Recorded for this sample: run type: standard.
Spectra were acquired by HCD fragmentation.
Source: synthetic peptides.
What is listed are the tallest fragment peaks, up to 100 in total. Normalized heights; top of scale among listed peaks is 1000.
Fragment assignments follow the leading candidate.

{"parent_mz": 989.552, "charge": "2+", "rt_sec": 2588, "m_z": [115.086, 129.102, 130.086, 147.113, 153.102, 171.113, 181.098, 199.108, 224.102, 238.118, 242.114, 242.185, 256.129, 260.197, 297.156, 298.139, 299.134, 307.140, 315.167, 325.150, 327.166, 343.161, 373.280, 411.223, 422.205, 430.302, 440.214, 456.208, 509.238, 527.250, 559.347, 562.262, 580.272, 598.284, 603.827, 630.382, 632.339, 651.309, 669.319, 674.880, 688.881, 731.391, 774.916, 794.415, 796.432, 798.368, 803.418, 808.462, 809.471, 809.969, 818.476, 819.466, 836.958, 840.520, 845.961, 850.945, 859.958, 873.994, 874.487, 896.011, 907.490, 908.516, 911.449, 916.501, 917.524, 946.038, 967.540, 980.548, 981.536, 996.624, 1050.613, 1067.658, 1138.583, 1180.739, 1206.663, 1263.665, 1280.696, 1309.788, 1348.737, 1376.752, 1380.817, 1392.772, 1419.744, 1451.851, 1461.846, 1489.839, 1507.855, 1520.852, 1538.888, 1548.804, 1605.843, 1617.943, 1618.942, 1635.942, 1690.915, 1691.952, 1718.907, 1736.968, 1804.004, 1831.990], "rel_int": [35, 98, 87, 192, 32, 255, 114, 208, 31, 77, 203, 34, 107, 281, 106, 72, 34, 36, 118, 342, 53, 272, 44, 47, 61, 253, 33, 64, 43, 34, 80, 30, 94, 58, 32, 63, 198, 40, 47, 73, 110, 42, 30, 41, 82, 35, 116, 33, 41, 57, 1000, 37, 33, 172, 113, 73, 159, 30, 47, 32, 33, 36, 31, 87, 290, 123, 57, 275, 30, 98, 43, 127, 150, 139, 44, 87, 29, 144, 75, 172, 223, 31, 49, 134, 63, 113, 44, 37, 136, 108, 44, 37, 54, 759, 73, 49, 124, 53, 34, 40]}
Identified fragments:
147.113,y1+ +K
260.197,y2+ +I
373.280,y3+ +L
430.302,y4+ +G
559.347,y5+ +E
630.382,y6+ +A
840.520,y8+ +PL
996.624,y9+ +R
1067.658,y10+ +A
1180.739,y11+ +L
1309.788,y12+ +E
1380.817,y13+ +A
1451.851,y14+ +A
1538.888,y15+ +S
1635.942,y16+ +P
818.476,y16++
917.524,y18++ +PT
946.038,y19++ +G
242.114,b3+ +SGP
343.161,b4+ +T
440.214,b5+ +P
527.250,b6+ +S
598.284,b7+ +A
669.319,b8+ +A
798.368,b9+ +E
911.449,b10+ +L
1138.583,b12+ +AR
1348.737,b14+ +PL
1419.744,b15+ +A
1548.804,b16+ +E
803.418,b17++ +G
1718.907,b18+ +L
859.958,b18++
1831.990,b19+ +I
916.501,b19++
129.102,y1-H2O+
130.086,y1-NH3+
242.185,y2-H2O+
1617.943,y16-H2O+
809.471,y16-H2O++
809.969,y16-NH3++
908.516,y18-H2O++
224.102,b3-H2O+
325.150,b4-H2O+
422.205,b5-H2O+
509.238,b6-H2O+
580.272,b7-H2O+
651.309,b8-H2O+
794.415,b17-H2O++
850.945,b18-H2O++
907.490,b19-H2O++
315.167,a4+
1690.915,a18+
1804.004,a19+
980.548,precursor-H2O++
171.113,int(GL)
181.098,int(PT-H2O)
199.108,int(PT)
238.118,int(GPT-H2O)
256.129,int(GPT)
327.166,int(PSAA)
411.223,int(PLAE)
456.208,int(PSAAE)
1618.942,y16-H2O+ isotope
Interpretation: SGPTPSAAELARPLAEGLIK (almost certain)
Formula: C87H148N24O28
Calculated mass: 1977.0895 Da